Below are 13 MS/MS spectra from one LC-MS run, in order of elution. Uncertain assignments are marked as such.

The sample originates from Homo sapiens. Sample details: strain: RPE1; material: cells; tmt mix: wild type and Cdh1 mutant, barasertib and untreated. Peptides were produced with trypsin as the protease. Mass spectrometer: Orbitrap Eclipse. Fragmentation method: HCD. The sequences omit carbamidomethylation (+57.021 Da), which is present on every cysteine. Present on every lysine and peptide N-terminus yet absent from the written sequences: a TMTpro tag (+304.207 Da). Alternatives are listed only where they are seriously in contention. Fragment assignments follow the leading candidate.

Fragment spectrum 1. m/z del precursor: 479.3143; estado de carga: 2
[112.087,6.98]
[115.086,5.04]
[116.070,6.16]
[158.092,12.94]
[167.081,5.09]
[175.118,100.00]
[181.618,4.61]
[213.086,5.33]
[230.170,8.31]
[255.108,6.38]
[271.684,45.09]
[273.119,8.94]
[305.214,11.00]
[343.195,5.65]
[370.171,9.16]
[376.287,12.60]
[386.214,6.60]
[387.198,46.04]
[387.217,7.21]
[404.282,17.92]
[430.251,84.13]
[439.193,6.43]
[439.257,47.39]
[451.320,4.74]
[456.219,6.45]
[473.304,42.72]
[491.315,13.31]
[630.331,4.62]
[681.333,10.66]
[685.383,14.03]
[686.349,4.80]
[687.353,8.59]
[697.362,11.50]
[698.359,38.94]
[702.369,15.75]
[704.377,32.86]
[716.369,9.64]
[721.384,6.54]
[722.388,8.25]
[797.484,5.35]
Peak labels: nothing assigned
Peptide matches: unidentified

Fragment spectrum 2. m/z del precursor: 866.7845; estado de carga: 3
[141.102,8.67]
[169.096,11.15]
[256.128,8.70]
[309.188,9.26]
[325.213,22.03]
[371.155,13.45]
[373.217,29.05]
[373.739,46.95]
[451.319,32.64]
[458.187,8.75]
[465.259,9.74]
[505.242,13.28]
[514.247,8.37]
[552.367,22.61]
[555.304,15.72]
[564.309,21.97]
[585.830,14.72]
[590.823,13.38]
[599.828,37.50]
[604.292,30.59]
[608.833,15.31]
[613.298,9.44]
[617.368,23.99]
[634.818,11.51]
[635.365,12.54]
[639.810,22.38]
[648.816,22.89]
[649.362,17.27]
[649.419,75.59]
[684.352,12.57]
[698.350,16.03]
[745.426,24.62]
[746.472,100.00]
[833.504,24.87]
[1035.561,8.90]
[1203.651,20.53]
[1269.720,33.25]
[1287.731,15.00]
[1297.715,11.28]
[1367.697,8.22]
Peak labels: 451.32 y(1) +K, 552.37 y(2) +T, 649.42 y(3) +P, 325.21 y(3)^2, 746.47 y(4) +P, 373.74 y(4)^2, 833.50 y(5) +S, 1035.56 y(7) +SD, 1203.65 y(9) +PA, 514.25 b(6)^2, 613.30 b(8)^2 +PT, 648.82 b(9)^2 +A, 698.35 b(10)^2 +V, 617.37 b(3)-H3PO4, 309.19 b(3)-H3PO4^2, 745.43 b(4)-H3PO4, 373.22 b(4)-H3PO4^2, 465.26 b(6)-H3PO4^2, 505.24 b(6)-H2O^2, 564.31 b(8)-H3PO4^2, 604.29 b(8)-H2O^2, 599.83 b(9)-H3PO4^2, 639.81 b(9)-H2O^2, 1297.72 b(10)-H3PO4, 649.36 b(10)-H3PO4^2, 141.10 internal-PA-CO, 169.10 internal-PA, 256.13 internal-PAS, 371.16 internal-PASD, 458.19 internal-PASDS
Peptide matches:
  RSS[Phospho]QPSPTAVPASDSPPTK	60%
  RS[Phospho]SQPSPTAVPASDSPPTK	40%
The fragments leave the site open.

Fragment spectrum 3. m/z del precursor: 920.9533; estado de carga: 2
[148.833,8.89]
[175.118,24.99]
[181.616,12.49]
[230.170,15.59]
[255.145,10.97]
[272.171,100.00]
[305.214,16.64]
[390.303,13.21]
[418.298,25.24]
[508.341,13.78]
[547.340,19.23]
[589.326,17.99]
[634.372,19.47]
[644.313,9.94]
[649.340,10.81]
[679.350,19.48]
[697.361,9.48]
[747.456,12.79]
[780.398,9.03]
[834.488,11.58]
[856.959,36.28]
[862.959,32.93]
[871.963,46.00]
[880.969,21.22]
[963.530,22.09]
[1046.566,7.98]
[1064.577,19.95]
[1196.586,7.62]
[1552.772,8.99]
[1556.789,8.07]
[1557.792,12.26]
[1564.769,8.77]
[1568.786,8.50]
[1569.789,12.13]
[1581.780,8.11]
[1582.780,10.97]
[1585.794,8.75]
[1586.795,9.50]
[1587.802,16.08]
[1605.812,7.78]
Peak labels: 175.12 y(1) +R, 272.17 y(2) +P, 418.30 b(1) +L, 547.34 b(2) +E, 634.37 b(3) +S, 747.46 b(4) +L, 834.49 b(5) +S, 963.53 b(6) +E, 1064.58 b(7) +T, 255.15 y(2)-NH3, 679.35 y(7)-H3PO4, 780.40 y(8)-H3PO4, 1196.59 y(12)-H3PO4, 1046.57 b(7)-H2O, 390.30 a(1), 871.96 prec-H3PO4^2, 305.21 whole tag
Peptide matches:
  LESLSETPGPSS[Phospho]PR	90%
  LESLSETPGPS[Phospho]SPR	5%
The fragments leave the site open.

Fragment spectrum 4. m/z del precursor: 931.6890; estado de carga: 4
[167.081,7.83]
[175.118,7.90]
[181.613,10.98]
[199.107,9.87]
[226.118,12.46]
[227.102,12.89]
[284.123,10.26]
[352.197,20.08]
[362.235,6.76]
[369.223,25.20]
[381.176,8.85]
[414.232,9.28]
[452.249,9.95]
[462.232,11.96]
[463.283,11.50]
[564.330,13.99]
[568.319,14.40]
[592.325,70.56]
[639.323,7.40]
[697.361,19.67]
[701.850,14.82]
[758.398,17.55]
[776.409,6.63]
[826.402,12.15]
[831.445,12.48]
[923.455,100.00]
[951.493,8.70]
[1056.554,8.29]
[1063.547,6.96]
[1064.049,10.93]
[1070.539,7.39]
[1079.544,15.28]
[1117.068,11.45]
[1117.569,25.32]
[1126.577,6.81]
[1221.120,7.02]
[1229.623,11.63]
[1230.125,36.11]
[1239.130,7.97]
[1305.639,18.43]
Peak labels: 175.12 y(1) +R, 369.22 y(3) +PP, 568.32 y(5) +AQ, 697.36 y(6) +E, 826.40 y(7) +E, 923.46 y(8) +P, 462.23 y(8)^2, 1079.54 y(10) +GV, 1305.64 y(12) +PE, 701.85 y(13)^2 +P, 362.24 b(1) +G, 463.28 b(2) +T, 592.33 b(3) +E, 776.41 b(5) +PS, 352.20 y(3)-NH3, 1117.07 y(22)-H3PO4^2, 1229.62 y(24)-H3PO4^2, 758.40 b(5)-H2O, 1070.54 b(9)-H3PO4, 564.33 a(3), 199.11 internal-EP-CO, 226.12 internal-PQ, 227.10 internal-EP, 284.12 internal-PEG, 381.18 internal-GPPE, 1117.57 y(22)-H3PO4^2 13C
Peptide matches:
  GTEPSPGGT[Phospho]PQPSRPVS[Phospho]PAGPPEGVPEEAQPPR	60%
  GTEPSPGGT[Phospho]PQPS[Phospho]RPVSPAGPPEGVPEEAQPPR	15%
  GTEPS[Phospho]PGGTPQPSRPVS[Phospho]PAGPPEGVPEEAQPPR	10%
  something else	15%
The fragments leave the site open.

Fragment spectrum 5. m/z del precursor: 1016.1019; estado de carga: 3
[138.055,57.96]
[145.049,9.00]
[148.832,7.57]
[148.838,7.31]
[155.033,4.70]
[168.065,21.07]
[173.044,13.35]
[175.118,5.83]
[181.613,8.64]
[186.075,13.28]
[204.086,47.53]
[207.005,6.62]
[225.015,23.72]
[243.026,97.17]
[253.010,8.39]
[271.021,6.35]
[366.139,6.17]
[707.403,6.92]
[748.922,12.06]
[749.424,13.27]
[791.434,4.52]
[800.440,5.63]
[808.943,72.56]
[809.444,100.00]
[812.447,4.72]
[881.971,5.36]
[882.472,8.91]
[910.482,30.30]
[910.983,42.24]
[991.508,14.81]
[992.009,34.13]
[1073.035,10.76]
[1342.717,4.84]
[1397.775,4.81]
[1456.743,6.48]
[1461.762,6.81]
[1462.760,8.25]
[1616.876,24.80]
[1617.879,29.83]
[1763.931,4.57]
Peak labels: nothing assigned
Peptide matches: no confident match

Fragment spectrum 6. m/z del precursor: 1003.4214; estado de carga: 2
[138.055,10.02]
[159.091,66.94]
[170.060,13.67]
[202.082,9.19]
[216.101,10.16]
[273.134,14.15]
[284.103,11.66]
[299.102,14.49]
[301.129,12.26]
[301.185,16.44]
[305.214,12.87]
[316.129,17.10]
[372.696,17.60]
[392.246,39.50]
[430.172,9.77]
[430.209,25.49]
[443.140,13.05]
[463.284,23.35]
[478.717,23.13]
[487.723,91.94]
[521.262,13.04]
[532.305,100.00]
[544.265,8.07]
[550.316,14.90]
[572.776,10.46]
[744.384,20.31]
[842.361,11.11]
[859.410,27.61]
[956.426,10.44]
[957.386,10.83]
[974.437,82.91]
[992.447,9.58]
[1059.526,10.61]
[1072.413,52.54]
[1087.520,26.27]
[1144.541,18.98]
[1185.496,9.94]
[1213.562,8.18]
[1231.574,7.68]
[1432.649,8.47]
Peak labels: nothing assigned
Peptide matches: none found

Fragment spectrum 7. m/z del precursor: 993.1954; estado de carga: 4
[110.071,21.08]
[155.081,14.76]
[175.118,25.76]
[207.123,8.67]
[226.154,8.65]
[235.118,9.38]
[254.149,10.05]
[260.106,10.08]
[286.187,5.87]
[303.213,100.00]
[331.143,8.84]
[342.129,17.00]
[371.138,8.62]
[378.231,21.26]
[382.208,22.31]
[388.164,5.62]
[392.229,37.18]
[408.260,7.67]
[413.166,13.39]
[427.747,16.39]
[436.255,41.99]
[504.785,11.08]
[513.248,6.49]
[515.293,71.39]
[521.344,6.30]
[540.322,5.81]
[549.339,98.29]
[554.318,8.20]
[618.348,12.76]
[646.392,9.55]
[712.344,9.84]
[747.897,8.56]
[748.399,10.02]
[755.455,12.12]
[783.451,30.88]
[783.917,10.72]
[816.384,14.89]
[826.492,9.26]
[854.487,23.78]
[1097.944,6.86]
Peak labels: nothing assigned
Peptide matches: no reliable match

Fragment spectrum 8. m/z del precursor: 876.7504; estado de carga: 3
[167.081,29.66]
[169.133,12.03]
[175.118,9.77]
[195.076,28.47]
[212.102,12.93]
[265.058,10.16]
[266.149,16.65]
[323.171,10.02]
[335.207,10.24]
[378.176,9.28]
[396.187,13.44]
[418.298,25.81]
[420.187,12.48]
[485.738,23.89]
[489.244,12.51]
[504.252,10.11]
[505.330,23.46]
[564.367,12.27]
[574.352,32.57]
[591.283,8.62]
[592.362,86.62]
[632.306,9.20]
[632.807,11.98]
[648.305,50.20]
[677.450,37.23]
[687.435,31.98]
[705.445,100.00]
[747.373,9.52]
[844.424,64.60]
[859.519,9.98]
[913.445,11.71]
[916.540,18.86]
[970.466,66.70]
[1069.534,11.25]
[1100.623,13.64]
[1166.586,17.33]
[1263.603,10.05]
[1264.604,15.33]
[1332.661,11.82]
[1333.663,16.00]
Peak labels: nothing assigned
Peptide matches: none found

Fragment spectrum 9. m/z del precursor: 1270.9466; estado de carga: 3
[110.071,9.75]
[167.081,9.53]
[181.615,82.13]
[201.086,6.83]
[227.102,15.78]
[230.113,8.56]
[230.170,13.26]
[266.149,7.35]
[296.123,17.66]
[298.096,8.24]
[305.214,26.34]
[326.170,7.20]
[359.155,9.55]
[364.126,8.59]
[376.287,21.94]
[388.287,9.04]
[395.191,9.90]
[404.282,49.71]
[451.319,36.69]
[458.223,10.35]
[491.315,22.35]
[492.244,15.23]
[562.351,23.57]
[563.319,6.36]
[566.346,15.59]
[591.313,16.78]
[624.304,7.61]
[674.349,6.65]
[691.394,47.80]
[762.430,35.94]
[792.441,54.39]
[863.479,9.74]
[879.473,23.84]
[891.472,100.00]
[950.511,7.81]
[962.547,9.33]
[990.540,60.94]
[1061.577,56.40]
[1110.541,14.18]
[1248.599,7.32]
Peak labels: 451.32 y(1) +K, 566.35 y(2) +D, 792.44 y(4) +PE, 879.47 y(5) +S, 950.51 y(6) +A, 1110.54 y(7) +C, 624.30 y(8)^2 +H, 404.28 b(1) +V, 491.32 b(2) +S, 562.35 b(3) +A, 691.39 b(4) +E, 762.43 b(5) +A, 891.47 b(6) +E, 990.54 b(7) +V, 1061.58 b(8) +A, 376.29 a(1), 863.48 a(6), 962.55 a(7), 201.09 internal-AE, 227.10 internal-PE, 230.11 internal-TQ, 298.10 internal-HC, 326.17 internal-PEV, 359.16 internal-TQE, 364.13 internal-PVS[Phospho], 458.22 internal-EVTQ, 110.07 immonium H, 305.21 whole tag
Peptide matches:
  VSAEAEVAPVS[Phospho]PEVTQEVVEEHCASPEDK	85%
  VSAEAEVAPVSPEVT[Phospho]QEVVEEHCASPEDK	10%
The fragments leave the site open.

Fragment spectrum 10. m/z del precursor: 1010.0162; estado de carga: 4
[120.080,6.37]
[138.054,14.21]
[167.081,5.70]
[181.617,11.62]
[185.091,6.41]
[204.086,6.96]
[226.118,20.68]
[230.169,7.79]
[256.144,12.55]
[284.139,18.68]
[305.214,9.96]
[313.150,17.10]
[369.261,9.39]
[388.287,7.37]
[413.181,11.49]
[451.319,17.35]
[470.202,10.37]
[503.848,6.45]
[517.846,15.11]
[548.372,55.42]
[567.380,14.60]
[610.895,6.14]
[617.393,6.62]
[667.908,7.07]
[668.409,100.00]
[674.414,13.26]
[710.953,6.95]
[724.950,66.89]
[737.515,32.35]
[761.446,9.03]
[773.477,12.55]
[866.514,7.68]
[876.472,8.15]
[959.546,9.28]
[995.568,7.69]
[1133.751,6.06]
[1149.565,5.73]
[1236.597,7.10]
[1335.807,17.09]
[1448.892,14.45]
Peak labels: 451.32 y(1) +K, 548.37 y(2) +P, 737.52 b(1) +K, 369.26 b(1)^2, 517.85 b(4)^2 +PSL, 1133.75 b(5) +V, 567.38 b(5)^2, 610.90 b(6)^2 +S, 1335.81 b(7) +D, 668.41 b(7)^2, 1448.89 b(8) +L, 724.95 b(8)^2, 773.48 b(9)^2 +P, 866.51 b(10)^2 +W, 959.55 b(12)^2 +EG, 617.39 y(3)-H3PO4, 674.41 y(4)-H3PO4, 761.45 y(5)-H3PO4, 876.47 y(6)-H3PO4, 1149.57 y(9)-H3PO4, 1236.60 y(10)-H3PO4, 167.08 internal-PS-H2O, 185.09 internal-PS, 226.12 internal-PQ, 256.14 internal-PW-CO, 284.14 internal-PW, 313.15 internal-PQS, 413.18 internal-PWE, 470.20 internal-PWEG, 120.08 immonium F, 305.21 whole tag
Peptide matches:
  KPSLVSDLPWEGAAPQSPSFSGSEDSGS[Phospho]PK	99%

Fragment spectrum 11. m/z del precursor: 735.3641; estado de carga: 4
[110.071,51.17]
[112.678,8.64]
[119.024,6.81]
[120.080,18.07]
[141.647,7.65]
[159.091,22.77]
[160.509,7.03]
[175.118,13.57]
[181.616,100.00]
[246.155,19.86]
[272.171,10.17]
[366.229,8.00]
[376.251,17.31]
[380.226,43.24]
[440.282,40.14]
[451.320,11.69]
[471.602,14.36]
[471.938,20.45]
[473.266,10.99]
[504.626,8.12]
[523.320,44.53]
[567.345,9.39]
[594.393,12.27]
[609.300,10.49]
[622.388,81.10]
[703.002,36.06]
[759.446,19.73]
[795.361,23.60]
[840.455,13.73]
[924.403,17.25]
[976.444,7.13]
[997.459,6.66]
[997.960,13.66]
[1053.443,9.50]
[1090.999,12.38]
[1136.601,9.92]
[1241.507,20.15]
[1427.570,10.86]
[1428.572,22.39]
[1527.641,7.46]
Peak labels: nothing assigned
Peptide matches: unassigned

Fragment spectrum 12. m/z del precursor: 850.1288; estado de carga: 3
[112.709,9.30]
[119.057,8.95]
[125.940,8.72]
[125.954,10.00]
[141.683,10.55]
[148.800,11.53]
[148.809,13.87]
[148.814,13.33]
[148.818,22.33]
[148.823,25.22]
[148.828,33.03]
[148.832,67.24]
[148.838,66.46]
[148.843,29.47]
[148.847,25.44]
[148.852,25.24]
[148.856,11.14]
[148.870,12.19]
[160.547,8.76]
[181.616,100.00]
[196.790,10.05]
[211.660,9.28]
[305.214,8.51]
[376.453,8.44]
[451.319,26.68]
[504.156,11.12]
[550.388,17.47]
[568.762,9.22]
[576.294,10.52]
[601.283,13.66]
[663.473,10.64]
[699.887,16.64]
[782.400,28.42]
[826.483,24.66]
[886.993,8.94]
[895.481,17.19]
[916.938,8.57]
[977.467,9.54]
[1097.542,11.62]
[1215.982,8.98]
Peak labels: nothing assigned
Peptide matches: none found

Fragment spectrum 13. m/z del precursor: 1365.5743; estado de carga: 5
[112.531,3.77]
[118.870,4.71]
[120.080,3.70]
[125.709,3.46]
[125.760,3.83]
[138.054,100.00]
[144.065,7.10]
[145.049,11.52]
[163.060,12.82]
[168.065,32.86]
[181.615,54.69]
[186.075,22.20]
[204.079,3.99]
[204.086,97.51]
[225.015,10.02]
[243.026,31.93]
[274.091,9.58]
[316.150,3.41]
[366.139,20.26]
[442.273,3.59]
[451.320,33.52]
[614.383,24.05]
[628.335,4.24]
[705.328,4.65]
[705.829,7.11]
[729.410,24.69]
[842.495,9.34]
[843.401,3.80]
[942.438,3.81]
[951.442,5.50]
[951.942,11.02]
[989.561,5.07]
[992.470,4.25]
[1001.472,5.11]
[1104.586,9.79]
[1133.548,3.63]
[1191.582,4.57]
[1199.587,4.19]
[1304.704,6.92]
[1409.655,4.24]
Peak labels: nothing assigned
Peptide matches: unidentified